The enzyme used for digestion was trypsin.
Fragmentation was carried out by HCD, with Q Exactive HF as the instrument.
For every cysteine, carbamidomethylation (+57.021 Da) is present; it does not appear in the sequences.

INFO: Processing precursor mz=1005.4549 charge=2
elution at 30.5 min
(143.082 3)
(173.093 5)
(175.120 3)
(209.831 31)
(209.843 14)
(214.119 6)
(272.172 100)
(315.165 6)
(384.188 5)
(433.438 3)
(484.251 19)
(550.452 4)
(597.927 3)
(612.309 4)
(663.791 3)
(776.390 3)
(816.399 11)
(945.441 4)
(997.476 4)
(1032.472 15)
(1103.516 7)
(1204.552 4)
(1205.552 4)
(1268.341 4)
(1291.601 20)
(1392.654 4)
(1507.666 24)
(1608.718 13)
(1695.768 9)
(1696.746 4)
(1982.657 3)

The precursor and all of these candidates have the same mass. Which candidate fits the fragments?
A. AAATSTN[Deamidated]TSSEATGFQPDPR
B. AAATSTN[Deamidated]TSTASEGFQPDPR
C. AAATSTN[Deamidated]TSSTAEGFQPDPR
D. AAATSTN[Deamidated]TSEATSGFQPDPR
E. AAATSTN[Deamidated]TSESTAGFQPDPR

Answer: B
Matched b and y ions: 14 for A, 17 for B, 15 for C, 14 for D and 14 for E.

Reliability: 0.99
Peak identities: b2 (143.082), int AT (173.093), y1 (175.120), b3 (214.119), y2 (272.172), b4 (315.165), b5-H2O (384.188), y4 (484.251), y5 (612.309), y7 (816.399), y8 (945.441), y9 (1032.472), y10 (1103.516), y11 (1204.552), y11 isotope (1205.552), y12 (1291.601), y13 (1392.654), y14 (1507.666), y15 (1608.718), y16 (1695.768)